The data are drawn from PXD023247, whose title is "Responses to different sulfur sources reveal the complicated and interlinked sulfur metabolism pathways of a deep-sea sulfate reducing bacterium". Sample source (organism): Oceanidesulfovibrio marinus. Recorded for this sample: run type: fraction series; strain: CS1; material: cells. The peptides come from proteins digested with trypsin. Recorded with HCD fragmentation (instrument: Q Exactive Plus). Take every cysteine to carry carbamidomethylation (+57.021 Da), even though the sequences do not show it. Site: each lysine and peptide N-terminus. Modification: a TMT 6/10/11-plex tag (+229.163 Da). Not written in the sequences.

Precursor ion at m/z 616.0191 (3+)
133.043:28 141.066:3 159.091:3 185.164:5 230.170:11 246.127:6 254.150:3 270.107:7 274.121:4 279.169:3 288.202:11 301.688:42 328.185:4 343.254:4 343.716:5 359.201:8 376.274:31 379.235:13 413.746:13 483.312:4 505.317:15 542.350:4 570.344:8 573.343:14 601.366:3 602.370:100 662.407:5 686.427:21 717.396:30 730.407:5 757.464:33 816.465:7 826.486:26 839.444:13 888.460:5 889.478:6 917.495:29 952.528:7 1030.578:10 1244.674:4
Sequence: ITELACLVDPEK
Estimated probability: 0.99
Chemical formula: C76[13C]8H142N16[15N]2O25S; Calculated mass: 1845.0323 Da; Error: +1.7 ppm; Share of listed intensity explained: 72%; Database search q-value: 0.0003; Observed mass: 1845.035 Da; Order not fixed by the main ion series: T2-E3
Assigned peaks: Imm-C(cam) 133.043 | intact tag 230.170 | int. CL-CO 246.127 | int. CL 274.121 | y3^2 301.688 | int. LVD 328.185 | b1 343.254 | y4^2 359.201 | y1 376.274 | y2 505.317 | b3 573.343 | y3 602.370 | b4 686.427 | y4 717.396 | b5 757.464 | y5 816.465 | b6 917.495 | b7 1030.578 | b9 1244.674